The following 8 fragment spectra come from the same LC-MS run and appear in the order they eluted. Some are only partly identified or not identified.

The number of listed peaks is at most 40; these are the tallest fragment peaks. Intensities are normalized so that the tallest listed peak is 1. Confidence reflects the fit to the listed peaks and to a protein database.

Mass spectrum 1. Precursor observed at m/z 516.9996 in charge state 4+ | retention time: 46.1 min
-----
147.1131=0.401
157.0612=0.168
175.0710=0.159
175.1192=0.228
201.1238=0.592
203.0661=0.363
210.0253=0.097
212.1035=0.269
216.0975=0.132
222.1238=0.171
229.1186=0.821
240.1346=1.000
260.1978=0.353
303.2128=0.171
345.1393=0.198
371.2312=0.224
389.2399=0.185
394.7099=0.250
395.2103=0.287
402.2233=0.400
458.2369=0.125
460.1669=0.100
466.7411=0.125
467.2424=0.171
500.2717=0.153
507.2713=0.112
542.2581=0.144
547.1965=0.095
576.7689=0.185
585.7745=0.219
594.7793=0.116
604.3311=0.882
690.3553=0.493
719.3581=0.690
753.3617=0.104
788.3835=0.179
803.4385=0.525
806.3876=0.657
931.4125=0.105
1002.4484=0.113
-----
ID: EKPNSGGTKSDSASDSQEIK
Confidence in the match: strong
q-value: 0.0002; Protein match: Glycylpeptide N-tetradecanoyltransferase 2 (Nmt2, O70311); Protein positions: 57-76
Ions assigned:
- 240.1346: b2-H2O
- 604.3311: y5
- 719.3581: y6
- 806.3876: y7
- 147.1131: y1
- 203.0661: internal SD
- 260.1978: y2
- 212.1035: internal PN
- 371.2312: y3-H2O
- 585.7745: b12-H2O^2+
- 345.1393: internal SQE
- 389.2399: y3
- 788.3835: y7-H2O
- 175.0710: internal SD-CO
- 500.2717: y4-NH3
- 542.2581: b11-H2O^2+
- 216.0975: internal SQ
- 594.7793: b12^2+
- 460.1669: internal DSQE

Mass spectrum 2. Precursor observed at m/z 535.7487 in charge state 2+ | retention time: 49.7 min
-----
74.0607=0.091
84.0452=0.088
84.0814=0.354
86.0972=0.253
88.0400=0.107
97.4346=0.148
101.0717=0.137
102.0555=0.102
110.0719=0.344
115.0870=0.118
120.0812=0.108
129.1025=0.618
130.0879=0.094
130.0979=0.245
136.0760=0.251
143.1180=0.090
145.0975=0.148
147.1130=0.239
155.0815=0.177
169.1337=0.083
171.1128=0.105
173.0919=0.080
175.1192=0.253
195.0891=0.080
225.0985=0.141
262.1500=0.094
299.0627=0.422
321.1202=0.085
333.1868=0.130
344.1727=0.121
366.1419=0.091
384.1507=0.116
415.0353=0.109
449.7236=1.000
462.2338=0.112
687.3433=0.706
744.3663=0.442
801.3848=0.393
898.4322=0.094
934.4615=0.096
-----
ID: DGPGGPQEASR
Confidence in the match: very strong
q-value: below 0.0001; Protein match: Serine/threonine-protein kinase PAK 4 (Pak4, Q8BTW9); Protein positions: 165-175
Ions assigned:
- 449.7236: y9^2+
- 687.3433: y6
- 744.3663: y7
- 801.3848: y8
- 175.1192: y1
- 155.0815: internal GP
- 101.0717: imm(Q)
- 333.1868: y3
- 344.1727: y6^2+
- 384.1507: b5
- 462.2338: y4
- 88.0400: a1
- 102.0555: imm(E)
- 262.1500: y2
- 898.4322: y9
- 366.1419: b5-H2O
- 84.0452: imm(E-H2O)

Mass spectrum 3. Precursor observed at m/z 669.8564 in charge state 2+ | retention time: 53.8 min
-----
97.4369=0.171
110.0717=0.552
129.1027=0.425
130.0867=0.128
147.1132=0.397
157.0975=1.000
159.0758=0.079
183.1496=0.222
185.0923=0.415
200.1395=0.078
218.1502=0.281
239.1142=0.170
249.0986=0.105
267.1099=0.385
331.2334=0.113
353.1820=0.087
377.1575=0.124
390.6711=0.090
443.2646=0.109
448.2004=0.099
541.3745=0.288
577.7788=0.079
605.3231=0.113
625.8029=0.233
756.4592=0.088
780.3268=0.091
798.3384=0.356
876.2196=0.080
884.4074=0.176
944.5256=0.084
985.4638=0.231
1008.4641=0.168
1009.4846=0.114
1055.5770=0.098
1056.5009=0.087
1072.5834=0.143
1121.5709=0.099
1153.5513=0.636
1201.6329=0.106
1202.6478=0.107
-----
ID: HEQTSSQPIIAK
Confidence in the match: very strong
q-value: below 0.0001
Ions assigned:
- 110.0717: imm(H)
- 129.1027: y1-H2O
- 147.1132: y1
- 267.1099: b2
- 798.3384: b7
- 541.3745: y5
- 218.1502: y2
- 239.1142: a2
- 1008.4641: b9
- 1072.5834: y10
- 130.0867: y1-NH3
- 377.1575: b3-H2O
- 331.2334: y3
- 1201.6329: y11
- 249.0986: b2-H2O
- 1121.5709: b10
- 448.2004: b8^2+
- 1055.5770: y10-NH3
- 780.3268: b7-H2O
- 390.6711: b7-H2O^2+
- 756.4592: y7
- 944.5256: y9
- 200.1395: y2-H2O

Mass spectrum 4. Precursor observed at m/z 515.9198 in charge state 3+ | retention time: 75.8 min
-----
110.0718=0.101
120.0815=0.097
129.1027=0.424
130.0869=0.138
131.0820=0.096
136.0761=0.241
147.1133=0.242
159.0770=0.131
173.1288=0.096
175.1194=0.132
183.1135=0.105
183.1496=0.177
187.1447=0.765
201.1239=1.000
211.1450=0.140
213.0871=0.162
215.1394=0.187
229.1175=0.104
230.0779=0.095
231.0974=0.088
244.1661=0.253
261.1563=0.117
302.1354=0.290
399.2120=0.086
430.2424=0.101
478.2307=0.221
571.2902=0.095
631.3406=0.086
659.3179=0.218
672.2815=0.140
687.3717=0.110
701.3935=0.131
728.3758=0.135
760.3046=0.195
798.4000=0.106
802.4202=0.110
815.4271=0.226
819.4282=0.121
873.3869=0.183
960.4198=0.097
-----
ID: DLDNAEEKADALNK
Confidence in the match: strong
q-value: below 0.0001; Protein match: Rab GTPase-activating protein 1 (Rabgap1, A2AWA9); Protein positions: 868-881
Ions assigned:
- 201.1239: a2
- 129.1027: y1-H2O
- 147.1133: y1
- 659.3179: y12^2+
- 130.0869: y1-NH3
- 261.1563: y2
- 229.1175: b2
- 131.0820: y2^2+
- 631.3406: y6

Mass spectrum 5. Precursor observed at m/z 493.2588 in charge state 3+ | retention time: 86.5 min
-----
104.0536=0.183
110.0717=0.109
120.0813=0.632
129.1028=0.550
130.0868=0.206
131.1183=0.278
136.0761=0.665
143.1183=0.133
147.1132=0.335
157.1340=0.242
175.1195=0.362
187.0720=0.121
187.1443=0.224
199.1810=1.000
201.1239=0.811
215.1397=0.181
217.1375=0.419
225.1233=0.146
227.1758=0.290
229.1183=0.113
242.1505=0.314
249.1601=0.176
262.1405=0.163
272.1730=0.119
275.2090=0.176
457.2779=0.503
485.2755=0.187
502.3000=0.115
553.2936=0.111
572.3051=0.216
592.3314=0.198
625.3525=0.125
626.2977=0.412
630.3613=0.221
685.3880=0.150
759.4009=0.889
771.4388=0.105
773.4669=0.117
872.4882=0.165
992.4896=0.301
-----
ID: LQMLGDDLTTDKK
Confidence in the match: very strong
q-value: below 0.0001; Protein match: Cell cycle checkpoint protein RAD17 (Rad17, Q6NXW6); Protein positions: 208-220
Ions assigned:
- 129.1028: y1-H2O
- 147.1132: y1
- 242.1505: b2
- 992.4896: y9
- 130.0868: y1-NH3
- 592.3314: y5
- 104.0536: imm(M)
- 275.2090: y2
- 225.1233: b2-NH3
- 553.2936: y10^2+

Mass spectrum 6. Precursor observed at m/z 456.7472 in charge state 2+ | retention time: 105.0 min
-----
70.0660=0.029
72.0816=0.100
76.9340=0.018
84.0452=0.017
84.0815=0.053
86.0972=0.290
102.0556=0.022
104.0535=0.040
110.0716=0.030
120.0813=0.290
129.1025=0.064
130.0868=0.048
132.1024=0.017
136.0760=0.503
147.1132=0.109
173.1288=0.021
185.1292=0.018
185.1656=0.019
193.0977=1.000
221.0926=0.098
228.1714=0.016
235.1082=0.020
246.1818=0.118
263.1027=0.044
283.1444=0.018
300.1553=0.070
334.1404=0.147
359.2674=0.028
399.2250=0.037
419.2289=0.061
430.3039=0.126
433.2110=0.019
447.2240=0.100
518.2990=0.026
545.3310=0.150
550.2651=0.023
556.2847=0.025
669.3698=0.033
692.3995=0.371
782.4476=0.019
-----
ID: GYFDALVK
Confidence in the match: very strong
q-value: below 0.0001; Protein match: BAR/IMD domain-containing adapter protein 2 (Baiap2, Q8BKX1); Protein positions: 51-58
Ions assigned:
- 193.0977: a2
- 136.0760: imm(Y)
- 692.3995: y6
- 120.0813: imm(F)
- 86.0972: imm(L/I)
- 545.3310: y5
- 334.1404: internal FDA
- 430.3039: y4
- 246.1818: y2
- 147.1132: y1
- 447.2240: internal FDAL
- 72.0816: imm(V)
- 221.0926: b2
- 300.1553: internal DAL
- 129.1025: y1-H2O
- 419.2289: y7-H2O^2+
- 84.0815: imm(K-NH3)
- 130.0868: y1-NH3
- 263.1027: internal FD
- 399.2250: internal DALV
- 359.2674: y3
- 235.1082: internal FD-CO
- 185.1292: internal AL
- 228.1714: y2-H2O

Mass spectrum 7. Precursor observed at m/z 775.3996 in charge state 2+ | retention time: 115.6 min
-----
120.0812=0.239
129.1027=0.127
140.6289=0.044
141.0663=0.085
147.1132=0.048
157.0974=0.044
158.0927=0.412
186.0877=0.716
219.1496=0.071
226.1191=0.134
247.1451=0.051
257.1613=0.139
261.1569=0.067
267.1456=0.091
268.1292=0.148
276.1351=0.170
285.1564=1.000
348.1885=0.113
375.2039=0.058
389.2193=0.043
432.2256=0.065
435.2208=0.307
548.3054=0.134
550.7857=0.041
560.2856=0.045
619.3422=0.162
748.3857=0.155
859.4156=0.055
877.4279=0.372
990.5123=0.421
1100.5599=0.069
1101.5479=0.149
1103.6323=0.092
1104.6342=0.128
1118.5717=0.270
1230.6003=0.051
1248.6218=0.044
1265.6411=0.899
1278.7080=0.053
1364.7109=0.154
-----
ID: NAVFQLEEALSSNK
Confidence in the match: very strong
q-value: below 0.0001; Protein match: Ubiquitin-like modifier-activating enzyme 6 (Uba6, Q8C7R4); Protein positions: 823-836
Ions assigned:
- 285.1564: b3
- 1265.6411: y11
- 186.0877: b2
- 990.5123: y9
- 158.0927: a2
- 877.4279: y8
- 435.2208: y4
- 1118.5717: y10
- 120.0812: imm(F)
- 276.1351: internal FQ
- 619.3422: y6
- 748.3857: y7
- 1364.7109: y12
- 1101.5479: y10-NH3
- 268.1292: b3-NH3
- 257.1613: a3
- 548.3054: y5
- 129.1027: y1-H2O
- 348.1885: y3
- 267.1456: b3-H2O
- 219.1496: internal VF-CO
- 1100.5599: y10-H2O
- 261.1569: y2
- 432.2256: b4
- 375.2039: internal VFQ
- 859.4156: y8-H2O
- 247.1451: internal VF
- 147.1132: y1
- 560.2856: b5
- 1248.6218: y11-NH3
- 389.2193: internal FQL
- 550.7857: y10-H2O^2+

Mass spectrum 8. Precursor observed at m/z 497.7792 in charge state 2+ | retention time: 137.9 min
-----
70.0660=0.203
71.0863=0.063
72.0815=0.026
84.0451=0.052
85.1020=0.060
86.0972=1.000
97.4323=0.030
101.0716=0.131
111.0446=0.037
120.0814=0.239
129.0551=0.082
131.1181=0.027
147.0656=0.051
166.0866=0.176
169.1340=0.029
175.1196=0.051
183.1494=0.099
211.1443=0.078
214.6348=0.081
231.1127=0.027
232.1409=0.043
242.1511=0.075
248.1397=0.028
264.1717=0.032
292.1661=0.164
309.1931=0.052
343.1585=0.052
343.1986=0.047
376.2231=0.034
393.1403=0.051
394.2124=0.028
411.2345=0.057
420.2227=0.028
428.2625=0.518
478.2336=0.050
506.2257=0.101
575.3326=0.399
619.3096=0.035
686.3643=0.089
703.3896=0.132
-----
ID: YKQKYHK
Confidence in the match: weak
Ions assigned:
- 575.3326: y4
- 292.1661: b2
- 703.3896: y5
- 101.0716: imm(Q)
- 686.3643: y5-NH3
- 84.0451: imm(Q-NH3)
- 264.1717: a2
- 420.2227: b3

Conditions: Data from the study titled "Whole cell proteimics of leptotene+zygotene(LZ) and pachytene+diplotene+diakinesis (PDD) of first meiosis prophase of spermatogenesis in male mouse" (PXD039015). Origin (species): Mus musculus. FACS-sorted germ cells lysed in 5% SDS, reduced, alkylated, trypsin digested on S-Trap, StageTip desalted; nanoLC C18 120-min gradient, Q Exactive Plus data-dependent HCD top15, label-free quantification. Digestion enzyme: trypsin. MS instrument: Q Exactive Plus | fragmentation: HCD.